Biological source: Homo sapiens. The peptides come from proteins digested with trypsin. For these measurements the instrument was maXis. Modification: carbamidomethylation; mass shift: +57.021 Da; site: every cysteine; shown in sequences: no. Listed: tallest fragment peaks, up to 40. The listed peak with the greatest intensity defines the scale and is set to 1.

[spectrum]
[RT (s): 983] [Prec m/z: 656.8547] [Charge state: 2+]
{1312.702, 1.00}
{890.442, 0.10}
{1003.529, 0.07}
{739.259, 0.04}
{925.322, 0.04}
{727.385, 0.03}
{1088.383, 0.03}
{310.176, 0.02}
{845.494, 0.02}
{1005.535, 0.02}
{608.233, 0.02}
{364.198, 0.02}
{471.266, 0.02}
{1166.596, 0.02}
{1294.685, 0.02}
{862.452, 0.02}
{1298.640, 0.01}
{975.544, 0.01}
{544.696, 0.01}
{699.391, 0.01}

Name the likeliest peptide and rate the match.
* RGGSIQQYIYK (0.99)

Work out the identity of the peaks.
310.176 y2
471.266 b5
727.385 b7
364.198 b7 2+
890.442 b8
1003.529 b9
1166.596 b10
699.391 a7
862.452 a8
1312.702 precursor

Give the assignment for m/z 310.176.
m/z 310.176 corresponds to y2, i.e. the last 2 residues (YK), charge 1+.

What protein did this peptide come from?
Proteoglycan 4 (PRG4, Q92954), residues 1264 to 1274.